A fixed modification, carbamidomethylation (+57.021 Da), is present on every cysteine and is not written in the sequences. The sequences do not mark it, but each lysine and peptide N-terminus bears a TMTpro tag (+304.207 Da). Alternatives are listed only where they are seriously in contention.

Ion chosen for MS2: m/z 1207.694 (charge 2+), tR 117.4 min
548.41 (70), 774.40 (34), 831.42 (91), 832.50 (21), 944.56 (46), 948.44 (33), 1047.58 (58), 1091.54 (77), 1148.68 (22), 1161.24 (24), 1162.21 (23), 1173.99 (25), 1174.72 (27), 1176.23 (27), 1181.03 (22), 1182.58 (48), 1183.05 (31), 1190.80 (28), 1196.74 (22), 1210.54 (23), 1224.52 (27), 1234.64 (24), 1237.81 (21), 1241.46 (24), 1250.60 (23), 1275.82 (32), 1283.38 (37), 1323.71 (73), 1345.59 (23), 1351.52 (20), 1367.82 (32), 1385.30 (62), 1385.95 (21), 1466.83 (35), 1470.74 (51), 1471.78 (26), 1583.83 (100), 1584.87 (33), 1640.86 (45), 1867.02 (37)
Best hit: STGGILDVYIFLGPEPK
Conf.: 0.99
Other contenders: none found
Modifications: only the fixed ones; Molecular formula: C101[13C]14H182N20[15N]4O31; Matched intensity: 59%; Bond coverage: 8 of 16; Measured neutral mass: 2413.373 Da
Labelled peaks:
548.41	y2+
774.40	y4+
831.42	y5+
944.56	y6+
1091.54	y7+
1367.82	y9+
1466.83	y10+
948.44	b7+
1047.58	b8+
1210.54	b9+
1323.71	b10+
1470.74	b11+
1583.83	b12+
1640.86	b13+
1867.02	b15+
832.50	y5+ M+1
1471.78	b11+ M+1
1584.87	b12+ M+1

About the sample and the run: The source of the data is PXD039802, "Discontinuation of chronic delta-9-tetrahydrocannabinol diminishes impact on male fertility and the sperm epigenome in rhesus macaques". The sample was obtained from Macaca mulatta. The enzyme used for digestion was trypsin. Recorded on Orbitrap Fusion. Fragments were measured at unit resolution, so match them within 0.5 m/z.